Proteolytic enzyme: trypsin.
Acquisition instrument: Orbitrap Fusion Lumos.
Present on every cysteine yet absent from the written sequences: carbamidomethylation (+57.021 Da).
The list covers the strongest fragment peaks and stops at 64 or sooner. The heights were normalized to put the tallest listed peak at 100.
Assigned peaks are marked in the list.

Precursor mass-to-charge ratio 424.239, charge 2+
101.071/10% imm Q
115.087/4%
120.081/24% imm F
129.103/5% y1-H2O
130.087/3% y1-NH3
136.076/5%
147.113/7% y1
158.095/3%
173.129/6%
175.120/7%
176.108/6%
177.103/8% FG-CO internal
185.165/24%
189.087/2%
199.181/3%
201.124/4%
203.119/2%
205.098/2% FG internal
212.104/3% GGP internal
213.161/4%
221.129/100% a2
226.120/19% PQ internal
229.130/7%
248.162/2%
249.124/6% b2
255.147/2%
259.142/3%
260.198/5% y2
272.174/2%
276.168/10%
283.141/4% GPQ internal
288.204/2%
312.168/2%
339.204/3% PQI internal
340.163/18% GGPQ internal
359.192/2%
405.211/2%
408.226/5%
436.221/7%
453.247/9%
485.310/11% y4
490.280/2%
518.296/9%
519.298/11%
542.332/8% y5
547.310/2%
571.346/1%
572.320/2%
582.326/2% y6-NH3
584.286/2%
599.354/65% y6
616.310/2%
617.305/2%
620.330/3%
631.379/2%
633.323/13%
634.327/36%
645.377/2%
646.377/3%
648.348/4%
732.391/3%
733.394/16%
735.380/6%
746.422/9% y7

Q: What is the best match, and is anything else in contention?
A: TFGGPQIK
Probability: 99%

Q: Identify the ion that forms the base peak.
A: Peak m/z 221.129 -> a2: the first 2 residues (TF), charge 1+, minus CO.

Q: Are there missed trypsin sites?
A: No.